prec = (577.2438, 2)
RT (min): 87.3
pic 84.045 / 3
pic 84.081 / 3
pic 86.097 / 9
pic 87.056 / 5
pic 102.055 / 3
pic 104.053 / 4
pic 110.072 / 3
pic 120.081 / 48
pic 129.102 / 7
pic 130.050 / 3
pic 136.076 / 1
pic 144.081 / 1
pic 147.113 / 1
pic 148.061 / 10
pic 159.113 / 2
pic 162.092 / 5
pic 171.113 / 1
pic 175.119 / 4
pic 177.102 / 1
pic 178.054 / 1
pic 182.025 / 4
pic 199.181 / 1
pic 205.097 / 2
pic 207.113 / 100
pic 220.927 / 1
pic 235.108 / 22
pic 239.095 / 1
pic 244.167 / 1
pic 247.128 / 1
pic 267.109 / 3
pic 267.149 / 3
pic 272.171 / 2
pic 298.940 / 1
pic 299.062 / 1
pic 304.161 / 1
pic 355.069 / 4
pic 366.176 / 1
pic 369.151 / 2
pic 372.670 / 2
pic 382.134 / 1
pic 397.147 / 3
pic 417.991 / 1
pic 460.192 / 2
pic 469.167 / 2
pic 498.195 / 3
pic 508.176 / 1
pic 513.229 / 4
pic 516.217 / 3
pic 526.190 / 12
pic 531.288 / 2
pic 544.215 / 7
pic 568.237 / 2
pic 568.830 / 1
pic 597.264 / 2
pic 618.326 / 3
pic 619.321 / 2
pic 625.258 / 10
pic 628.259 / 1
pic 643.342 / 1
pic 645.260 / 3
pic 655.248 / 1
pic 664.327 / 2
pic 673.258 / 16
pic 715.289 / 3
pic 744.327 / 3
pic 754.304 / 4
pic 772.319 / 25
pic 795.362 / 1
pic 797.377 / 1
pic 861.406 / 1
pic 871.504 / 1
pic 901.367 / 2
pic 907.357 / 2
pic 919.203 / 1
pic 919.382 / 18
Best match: SFFGSDHEVE (secure)
Molecular formula: C51H68N12O19
Theoretical neutral mass: 1152.4724 Da
Precursor error: +0.6 ppm
Bond coverage: 7 of 9
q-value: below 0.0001
Observed mass: 1152.473 Da
Order not shown by the fragments: S1-F2, H7-E8
Assignments: 84.045 = immonium E-18, 102.055 = immonium E, 110.072 = immonium H, 120.081 = immonium F, 130.050 = y1-18, 148.061 = y1, 177.102 = int. FG-28, 205.097 = int. FG, 207.113 = a2, 235.108 = b2, 247.128 = y2, 267.109 = int. HE, 366.176 = int. HEV, 382.134 = int. DHE, 397.147 = int. GSDH, 460.192 = y8^2+, 469.167 = int. SDHE, 513.229 = y4, 568.237 = p-18^2+, 628.259 = y5, 715.289 = y6, 754.304 = y7-18, 772.319 = y7, 901.367 = y8-18, 907.357 = b8, 919.382 = y8
Likely also present: MRQTFMANESNIER, charge 3, m/z 576.27; its peaks: 175.119 = y1, 304.161 = y2, 531.288 = y4, 664.327 = b5, 795.362 = b6, 861.406 = y7

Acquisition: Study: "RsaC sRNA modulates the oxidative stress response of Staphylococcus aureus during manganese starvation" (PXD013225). This sample is of Staphylococcus aureus origin. Sample conditions: material: cytoplasmic proteins; method: label-free nanoLC-MS/MS. The peptides result from digestion with trypsin.